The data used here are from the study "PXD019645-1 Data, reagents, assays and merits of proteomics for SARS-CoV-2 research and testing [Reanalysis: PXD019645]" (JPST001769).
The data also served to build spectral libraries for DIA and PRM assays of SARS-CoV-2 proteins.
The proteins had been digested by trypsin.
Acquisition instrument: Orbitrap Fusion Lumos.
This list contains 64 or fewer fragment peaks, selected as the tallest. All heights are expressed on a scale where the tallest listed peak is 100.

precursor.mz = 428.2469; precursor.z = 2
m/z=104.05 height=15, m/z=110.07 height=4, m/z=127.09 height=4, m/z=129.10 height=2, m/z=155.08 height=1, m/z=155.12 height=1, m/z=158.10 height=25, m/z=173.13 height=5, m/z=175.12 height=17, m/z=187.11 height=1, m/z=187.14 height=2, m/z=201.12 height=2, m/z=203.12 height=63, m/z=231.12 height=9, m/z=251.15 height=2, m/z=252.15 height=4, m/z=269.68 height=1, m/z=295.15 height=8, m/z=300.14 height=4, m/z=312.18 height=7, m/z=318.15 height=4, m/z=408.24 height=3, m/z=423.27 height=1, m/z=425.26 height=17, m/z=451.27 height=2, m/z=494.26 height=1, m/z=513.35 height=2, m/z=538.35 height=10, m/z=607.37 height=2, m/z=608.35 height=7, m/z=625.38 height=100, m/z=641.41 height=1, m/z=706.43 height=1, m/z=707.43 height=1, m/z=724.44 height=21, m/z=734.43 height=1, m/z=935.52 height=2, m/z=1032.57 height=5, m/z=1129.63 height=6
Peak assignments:
imm. M 104.05
imm. H 110.07
internal SI-CO 173.13
y1 175.12
internal VS 187.11
internal SI 201.12
a2 203.12
b2 231.12
internal IH 251.15
y4++ 269.68
y2-NH3 295.15
b3-H2O 300.14
y2 312.18
b3 318.15
y3-NH3 408.24
y3 425.26
internal SIIH 451.27
y4 538.35
y5-H2O 607.37
y5-NH3 608.35
y5 625.38
y6-H2O 706.43
y6 724.44
Hits: {"MVSIIHR": 0.99}
Mods: none; Elemental formula: C37H66N12O9S; Calculated monoisotopic mass: 854.4796 Da; Matched intensity: 83%; Precursor neutral mass: 854.479 Da